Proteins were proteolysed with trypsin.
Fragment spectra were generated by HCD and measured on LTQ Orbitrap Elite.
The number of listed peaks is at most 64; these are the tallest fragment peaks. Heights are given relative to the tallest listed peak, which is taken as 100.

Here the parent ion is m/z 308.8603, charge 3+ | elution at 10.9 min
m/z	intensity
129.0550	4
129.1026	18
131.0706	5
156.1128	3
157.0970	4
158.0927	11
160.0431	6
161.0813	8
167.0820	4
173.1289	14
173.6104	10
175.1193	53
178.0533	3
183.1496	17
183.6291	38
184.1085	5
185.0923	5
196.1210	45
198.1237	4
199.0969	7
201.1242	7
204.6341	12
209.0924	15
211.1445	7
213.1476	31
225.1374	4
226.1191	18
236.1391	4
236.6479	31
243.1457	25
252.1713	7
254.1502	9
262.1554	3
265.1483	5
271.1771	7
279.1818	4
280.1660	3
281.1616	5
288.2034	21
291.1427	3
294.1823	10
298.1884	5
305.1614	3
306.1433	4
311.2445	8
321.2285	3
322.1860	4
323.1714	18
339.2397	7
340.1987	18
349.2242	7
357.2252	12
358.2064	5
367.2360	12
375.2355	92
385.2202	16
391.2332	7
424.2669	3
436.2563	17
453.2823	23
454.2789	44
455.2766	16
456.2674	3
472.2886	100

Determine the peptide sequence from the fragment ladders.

Precursor m/z 308.8603 at 3+ works out to 923.559 Da neutral mass.

y series, C-terminal residue first, counted from water plus a proton (19.018):
y1 175.1193: +156.1015 = R
y2 288.2034: +113.0841 = L/I
y3 375.2355: +87.0321 = S
y4 472.2886: +97.0531 = P
Last y ion to whole peptide (MH+): 452.28 = a gap (residues unknown)

b-ion ladder, read starting at the N-terminus, from a single proton (1.007):
b2 243.1457: +242.1384 = a gap that could be E + L/I, or K + N
b3 340.1987: +97.0530 = P
b4 453.2823: +113.0836 = L/I

Sequence with mass gaps: [242.1384 Da]PLPSLR. Mass does not tell L from I, so L stands for either.

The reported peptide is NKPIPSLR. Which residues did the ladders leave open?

NK weighs 242.138, for the gap of 242.1384.
Peptide mass: 923.555 Da (calculated).

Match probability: 99%
Assignments: 175.1193 -> y1 +R; 288.2034 -> y2 +L; 375.2355 -> y3 +S; 472.2886 -> y4 +P; 236.6479 -> y4²⁺; 243.1457 -> b2 +NK; 340.1987 -> b3 +P; 453.2823 -> b4 +I; 158.0927 -> y1-NH3; 271.1771 -> y2-NH3; 357.2252 -> y3-H2O; 358.2064 -> y3-NH3; 454.2789 -> y4-H2O; 225.1374 -> b2-H2O; 226.1191 -> b2-NH3; 322.1860 -> b3-H2O; 323.1714 -> b3-NH3; 436.2563 -> b4-NH3; 157.0970 -> PS-CO internal; 167.0820 -> PS-H2O internal; 173.1289 -> SL-CO internal; 183.1496 -> PI-CO internal; 185.0923 -> PS internal; 201.1242 -> SL internal; 211.1445 -> PI internal; 339.2397 -> KPI internal